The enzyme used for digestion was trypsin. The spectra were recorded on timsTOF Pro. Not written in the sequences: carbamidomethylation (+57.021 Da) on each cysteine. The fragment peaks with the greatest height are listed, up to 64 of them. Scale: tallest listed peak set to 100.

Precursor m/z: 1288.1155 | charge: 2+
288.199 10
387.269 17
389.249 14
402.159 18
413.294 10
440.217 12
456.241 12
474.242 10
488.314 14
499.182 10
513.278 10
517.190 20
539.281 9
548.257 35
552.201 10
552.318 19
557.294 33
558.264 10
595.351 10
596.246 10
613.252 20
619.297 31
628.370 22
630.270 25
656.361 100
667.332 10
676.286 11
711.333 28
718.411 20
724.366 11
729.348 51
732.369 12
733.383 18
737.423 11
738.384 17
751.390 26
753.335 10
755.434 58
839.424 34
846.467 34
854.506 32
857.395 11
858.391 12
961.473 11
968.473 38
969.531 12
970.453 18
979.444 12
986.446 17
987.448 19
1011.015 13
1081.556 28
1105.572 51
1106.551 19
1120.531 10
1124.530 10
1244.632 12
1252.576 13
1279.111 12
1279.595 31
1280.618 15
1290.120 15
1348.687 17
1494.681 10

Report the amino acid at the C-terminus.
Arginine (R).

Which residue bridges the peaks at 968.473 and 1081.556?
They sit 113.083 apart, and that matches leucine or isoleucine (L/I) (residue mass 113.084).

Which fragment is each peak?
729.348 [b7] | 968.473 [y8] | 839.424 [y7] | 1279.595 [p-NH3^2] | 1081.556 [y9] | 711.333 [b7-H2O] | 630.270 [b6] | 517.190 [b5] | 613.252 [b6-NH3] | 987.448 [b9 M+1] | 552.318 [y4] | 402.159 [b4] | 986.446 [b9] | 738.384 [y6] | 389.249 [y3] | 1279.111 [p-H2O^2] | 858.391 [b8 M+1] | 1244.632 [y10] | 857.395 [b8] | 499.182 [b5-H2O] | 1494.681 [b13] | 667.332 [y5] | 288.199 [y2]

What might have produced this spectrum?
SNAEDIVQEMLTYLETADYTIR
Probability correct: 99%

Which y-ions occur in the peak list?
y2, y3, y4, y5, y6, y7, y8, y9 and y10.

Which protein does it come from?
AP-2 complex subunit alpha (EDS130_LOCUS23632, A0A814UBM7, Adineta ricciae), residues 400 to 421 (other genes whose proteins hold it: 6).

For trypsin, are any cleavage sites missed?
Zero.